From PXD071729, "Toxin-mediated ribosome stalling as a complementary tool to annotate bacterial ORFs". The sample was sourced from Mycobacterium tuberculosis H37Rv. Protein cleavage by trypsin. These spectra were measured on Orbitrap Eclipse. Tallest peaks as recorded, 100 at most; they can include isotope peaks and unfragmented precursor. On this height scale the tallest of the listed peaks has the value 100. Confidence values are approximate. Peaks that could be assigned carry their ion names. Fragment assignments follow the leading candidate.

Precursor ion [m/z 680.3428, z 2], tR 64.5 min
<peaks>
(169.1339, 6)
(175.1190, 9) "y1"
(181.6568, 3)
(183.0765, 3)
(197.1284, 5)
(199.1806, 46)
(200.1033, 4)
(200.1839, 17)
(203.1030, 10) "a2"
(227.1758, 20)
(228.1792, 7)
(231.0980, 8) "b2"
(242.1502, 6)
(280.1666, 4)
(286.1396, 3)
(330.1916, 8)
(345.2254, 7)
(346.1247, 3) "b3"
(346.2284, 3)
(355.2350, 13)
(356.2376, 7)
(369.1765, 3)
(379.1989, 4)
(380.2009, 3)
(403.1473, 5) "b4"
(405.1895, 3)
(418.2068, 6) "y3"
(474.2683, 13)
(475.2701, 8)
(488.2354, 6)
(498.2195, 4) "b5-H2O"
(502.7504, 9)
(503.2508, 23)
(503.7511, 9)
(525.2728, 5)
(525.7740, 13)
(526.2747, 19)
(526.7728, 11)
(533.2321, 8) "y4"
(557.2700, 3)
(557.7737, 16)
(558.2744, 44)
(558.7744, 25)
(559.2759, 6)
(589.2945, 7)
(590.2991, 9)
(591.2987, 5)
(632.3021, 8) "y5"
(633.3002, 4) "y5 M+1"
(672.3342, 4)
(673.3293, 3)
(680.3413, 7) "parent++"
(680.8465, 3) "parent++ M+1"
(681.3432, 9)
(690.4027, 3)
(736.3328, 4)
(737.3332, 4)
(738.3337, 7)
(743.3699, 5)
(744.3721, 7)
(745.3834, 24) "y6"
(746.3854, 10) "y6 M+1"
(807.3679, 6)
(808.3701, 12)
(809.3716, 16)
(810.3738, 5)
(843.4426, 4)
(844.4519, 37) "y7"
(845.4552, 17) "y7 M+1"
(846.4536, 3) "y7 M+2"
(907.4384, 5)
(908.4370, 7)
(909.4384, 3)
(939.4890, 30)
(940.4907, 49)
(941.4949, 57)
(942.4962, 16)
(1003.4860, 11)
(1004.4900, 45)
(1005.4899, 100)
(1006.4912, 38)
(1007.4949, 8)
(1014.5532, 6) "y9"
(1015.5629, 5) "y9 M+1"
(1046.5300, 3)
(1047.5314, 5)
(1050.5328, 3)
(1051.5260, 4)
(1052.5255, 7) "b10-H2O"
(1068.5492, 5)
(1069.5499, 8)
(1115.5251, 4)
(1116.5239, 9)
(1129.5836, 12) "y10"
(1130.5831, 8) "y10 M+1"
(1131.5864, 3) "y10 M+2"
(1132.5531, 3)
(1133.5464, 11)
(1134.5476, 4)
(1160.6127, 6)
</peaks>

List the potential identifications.
TEDGIVLVDQDR (almost certain, 99%)
Likely also present: LIQPVAM[+15.9949]DEGLR, charge 2, m/z 679.36; its peaks: b2 = 227.1758; y3 = 345.2254; b3 = 355.2350; y4 = 474.2683; y5 = 589.2945; y6 = 736.3328; y7 = 807.3679; y9 = 1003.4860